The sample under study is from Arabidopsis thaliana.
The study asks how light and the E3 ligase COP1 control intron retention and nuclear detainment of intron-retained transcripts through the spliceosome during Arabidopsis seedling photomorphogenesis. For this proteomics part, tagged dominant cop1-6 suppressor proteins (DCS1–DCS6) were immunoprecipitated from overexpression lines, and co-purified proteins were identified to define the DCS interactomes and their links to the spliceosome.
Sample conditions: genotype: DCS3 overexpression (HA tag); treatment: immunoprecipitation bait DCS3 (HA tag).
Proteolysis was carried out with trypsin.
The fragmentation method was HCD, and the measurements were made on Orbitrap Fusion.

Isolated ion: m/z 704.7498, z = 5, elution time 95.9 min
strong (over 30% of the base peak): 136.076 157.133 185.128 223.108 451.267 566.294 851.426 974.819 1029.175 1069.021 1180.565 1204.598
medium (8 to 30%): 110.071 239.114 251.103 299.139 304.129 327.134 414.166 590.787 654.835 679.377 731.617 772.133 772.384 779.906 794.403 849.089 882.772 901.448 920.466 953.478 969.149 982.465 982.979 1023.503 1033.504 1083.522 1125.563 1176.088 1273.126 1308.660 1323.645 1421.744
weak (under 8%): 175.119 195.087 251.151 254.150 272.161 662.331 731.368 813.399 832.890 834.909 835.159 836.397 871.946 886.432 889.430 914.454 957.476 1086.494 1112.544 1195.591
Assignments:
y1 +R 175.119
y3 +LY 451.267
y4 +D 566.294
y5 +I 679.377
y6 +D 794.403
y7 +G 851.426
y8 +M 982.465
y9 +T 1083.522
y10 +P 1180.565
y10^2+ 590.787
y11 +K 1308.660
y11^2+ 654.835
y12 +L 1421.744
y13^2+ +H 779.906
y15^2+ +NE 901.448
y16^2+ +Y 982.979
y17^2+ +T 1033.504
y18^2+ +A 1069.021
y19^2+ +I 1125.563
y20^2+ +T 1176.088
y21^2+ +G 1204.598
y22^2+ +H 1273.126
y22^3+ 849.089
y23^2+ +T 1323.645
y23^3+ 882.772
y24^3+ +I 920.466
y25^3+ +Y 974.819
y26^3+ +Y 1029.175
b2 +IA 185.128
b3 +S 272.161
b9 1112.544
y21-H2O^2+ 1195.591
b3-H2O 254.150
b8-H2O 957.476
a2 157.133
int(HG) 195.087
int(SY-CO) 223.108
int(TH) 239.114
int(SY) 251.103
int(HL) 251.151
int(YY-CO) 299.139
int(YY) 327.134
int(SYY) 414.166
imm H 110.071
imm Y 136.076
Proposed peptide: IASYYYITHGTIATYNEHLKPTMGDIDLYR - high
Mods: none
Monoisotopic mass: 3518.7180 Da
Cleavages seen: 26 of 29
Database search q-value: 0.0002
Precursor neutral mass: 3518.713 Da
Residues the ladder does not order: I1-A2, N16-E17, L28-Y29